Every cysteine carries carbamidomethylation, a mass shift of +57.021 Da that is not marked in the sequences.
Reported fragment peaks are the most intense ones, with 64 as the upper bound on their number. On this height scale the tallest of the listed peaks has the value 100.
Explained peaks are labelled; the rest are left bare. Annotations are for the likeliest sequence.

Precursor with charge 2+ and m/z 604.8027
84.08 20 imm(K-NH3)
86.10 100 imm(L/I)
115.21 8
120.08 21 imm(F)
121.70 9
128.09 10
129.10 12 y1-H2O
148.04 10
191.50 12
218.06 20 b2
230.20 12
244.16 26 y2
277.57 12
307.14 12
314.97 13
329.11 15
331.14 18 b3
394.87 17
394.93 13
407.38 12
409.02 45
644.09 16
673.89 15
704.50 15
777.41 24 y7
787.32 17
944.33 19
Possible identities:
#1 CGLTTLDGFPK - 0.90
PTMs: only the fixed ones | Calculated monoisotopic mass: 1207.5907 Da | Error: +0.1 ppm | Matched intensity: 46% | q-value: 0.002 | Protein: U2A'/phosphoprotein 32 family A C-terminal domain-containing protein (GSPATT00017824001, A0DKC8) | Protein positions: 53-63 | Species: Paramecium tetraurelia | Observed mass: 1207.591 Da | Order not fixed by the main ion series: C1-G2, T5-F9, P10-K11

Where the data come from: The material is from Paramecium tetraurelia. The digesting enzyme was trypsin. Measured on timsTOF Pro 2.